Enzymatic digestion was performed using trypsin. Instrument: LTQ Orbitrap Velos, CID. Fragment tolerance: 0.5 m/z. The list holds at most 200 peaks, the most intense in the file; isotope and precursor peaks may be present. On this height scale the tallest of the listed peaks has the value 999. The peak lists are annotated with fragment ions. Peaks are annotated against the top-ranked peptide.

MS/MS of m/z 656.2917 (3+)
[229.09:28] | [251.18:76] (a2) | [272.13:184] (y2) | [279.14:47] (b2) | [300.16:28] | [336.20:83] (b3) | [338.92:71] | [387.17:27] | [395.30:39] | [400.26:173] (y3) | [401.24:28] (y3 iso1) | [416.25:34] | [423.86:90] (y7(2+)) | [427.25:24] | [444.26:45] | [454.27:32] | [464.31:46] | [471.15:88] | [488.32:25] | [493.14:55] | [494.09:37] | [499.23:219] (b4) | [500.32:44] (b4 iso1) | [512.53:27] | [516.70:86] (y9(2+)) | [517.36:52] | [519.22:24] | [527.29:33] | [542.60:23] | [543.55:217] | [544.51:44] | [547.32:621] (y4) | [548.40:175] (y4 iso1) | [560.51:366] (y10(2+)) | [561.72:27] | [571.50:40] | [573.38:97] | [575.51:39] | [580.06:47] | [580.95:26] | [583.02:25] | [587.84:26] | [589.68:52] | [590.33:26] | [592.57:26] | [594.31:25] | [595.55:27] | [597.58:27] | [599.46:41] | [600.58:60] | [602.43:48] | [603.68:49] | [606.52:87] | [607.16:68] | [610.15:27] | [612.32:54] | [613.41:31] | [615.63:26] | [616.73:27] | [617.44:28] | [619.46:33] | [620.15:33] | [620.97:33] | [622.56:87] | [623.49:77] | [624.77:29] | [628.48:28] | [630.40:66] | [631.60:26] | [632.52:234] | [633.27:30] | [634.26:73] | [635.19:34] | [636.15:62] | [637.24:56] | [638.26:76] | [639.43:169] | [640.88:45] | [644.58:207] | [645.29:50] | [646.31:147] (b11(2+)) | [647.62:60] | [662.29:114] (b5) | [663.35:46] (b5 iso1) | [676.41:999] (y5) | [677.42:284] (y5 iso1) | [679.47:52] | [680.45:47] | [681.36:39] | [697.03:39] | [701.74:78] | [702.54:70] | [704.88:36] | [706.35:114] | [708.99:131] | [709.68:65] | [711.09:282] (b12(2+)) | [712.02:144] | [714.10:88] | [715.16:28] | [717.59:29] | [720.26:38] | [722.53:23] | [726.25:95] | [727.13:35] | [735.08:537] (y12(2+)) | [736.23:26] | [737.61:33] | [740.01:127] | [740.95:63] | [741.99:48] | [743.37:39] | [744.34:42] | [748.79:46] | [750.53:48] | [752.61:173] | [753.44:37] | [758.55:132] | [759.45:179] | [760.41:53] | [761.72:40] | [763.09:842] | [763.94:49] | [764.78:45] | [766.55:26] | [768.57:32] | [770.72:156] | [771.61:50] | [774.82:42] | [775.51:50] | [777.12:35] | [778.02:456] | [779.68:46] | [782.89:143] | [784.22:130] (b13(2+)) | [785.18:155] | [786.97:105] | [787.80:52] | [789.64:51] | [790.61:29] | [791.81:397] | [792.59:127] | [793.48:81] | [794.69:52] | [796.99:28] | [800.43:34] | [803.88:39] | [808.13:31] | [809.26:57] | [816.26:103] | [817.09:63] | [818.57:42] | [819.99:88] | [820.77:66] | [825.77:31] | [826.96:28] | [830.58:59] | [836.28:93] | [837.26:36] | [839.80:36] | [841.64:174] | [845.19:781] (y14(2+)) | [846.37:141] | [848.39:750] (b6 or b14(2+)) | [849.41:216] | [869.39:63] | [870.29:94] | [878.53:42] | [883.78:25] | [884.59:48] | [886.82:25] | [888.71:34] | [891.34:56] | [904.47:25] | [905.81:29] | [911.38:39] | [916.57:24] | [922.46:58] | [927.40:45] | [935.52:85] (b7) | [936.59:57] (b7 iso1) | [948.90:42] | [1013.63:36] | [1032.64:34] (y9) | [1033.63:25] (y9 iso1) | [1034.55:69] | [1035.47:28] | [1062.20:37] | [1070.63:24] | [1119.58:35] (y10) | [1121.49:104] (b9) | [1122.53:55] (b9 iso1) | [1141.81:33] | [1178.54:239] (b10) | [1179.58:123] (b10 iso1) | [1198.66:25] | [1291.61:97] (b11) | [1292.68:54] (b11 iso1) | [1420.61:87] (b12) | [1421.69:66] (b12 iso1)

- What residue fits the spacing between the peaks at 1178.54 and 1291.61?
  The gap is 113.07, which matches leucine or isoleucine (L/I), residue mass 113.08.

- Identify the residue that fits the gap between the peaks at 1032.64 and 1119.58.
  Gap of 86.94 observed, consistent with residue mass 87.03 for serine (S).

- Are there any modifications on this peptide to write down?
  No, nothing to report.

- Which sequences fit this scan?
  DYGYYWSGEGIEFQPR (secure, 99%)

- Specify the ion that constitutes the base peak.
  Peak at m/z 676.41, assigned y5: the last 5 residues (EFQPR), charge 1+.

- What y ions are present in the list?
  y2, y3, y4, y5, y7, y9, y10, y12 and y14.